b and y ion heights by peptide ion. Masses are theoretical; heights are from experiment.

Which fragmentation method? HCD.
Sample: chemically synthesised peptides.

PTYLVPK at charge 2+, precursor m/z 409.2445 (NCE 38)
(244.1656, 100) y2,
(362.1711, 31) b3,
(147.1128, 25) y1,
(199.1077, 18) b2,
(475.2551, 11) b4,
(343.2340, 7) y3,
(720.4291, 1) y6

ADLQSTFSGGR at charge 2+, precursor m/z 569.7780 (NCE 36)
(711.3420, 100) y7,
(839.4006, 31) y8,
(624.3100, 28) y6,
(376.1939, 22) y4,
(523.2623, 22) y5,
(175.1190, 14) y1,
(187.0713, 11) b2,
(300.1554, 10) b3,
(289.1619, 8) y3,
(952.4847, 6) y9,
(232.1404, 2) y2,
(428.2140, 2) b4,
(1067.5116, 1) y10

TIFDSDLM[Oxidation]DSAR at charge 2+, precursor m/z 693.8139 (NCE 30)
(1172.4888, 100) y10,
(215.1390, 54) b2,
(910.3935, 46) y8,
(1025.4204, 45) y9,
(708.3345, 20) y6,
(595.2504, 17) y5,
(823.3615, 14) y7,
(333.1881, 13) y3,
(586.7480, 12) y10^2+,
(448.2150, 9) y4,
(175.1190, 5) y1,
(362.2074, 4) b3,
(455.7004, 2) y8^2+,
(477.2344, 2) b4,
(246.1561, 1) y2,
(354.6709, 1) y6^2+

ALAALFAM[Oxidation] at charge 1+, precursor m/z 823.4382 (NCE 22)
(587.3552, 100) b6,
(658.3923, 81) b7,
(384.1588, 52) y3,
(440.2867, 39) b5,
(497.2428, 26) y4,
(568.2800, 22) y5,
(327.2027, 15) b4,
(639.3171, 15) y6,
(237.0903, 5) y2,
(166.0532, 3) y1,
(256.1656, 2) b3

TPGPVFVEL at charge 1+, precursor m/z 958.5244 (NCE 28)
(698.3872, 100) b7,
(599.3188, 62) b6,
(827.4298, 61) b8,
(452.2504, 60) b5,
(857.4767, 46) y8,
(760.4240, 34) y7,
(703.4025, 29) y6,
(507.2813, 13) y4,
(199.1077, 11) b2,
(261.1445, 9) y2,
(256.1292, 8) b3,
(353.1819, 5) b4,
(360.2129, 3) y3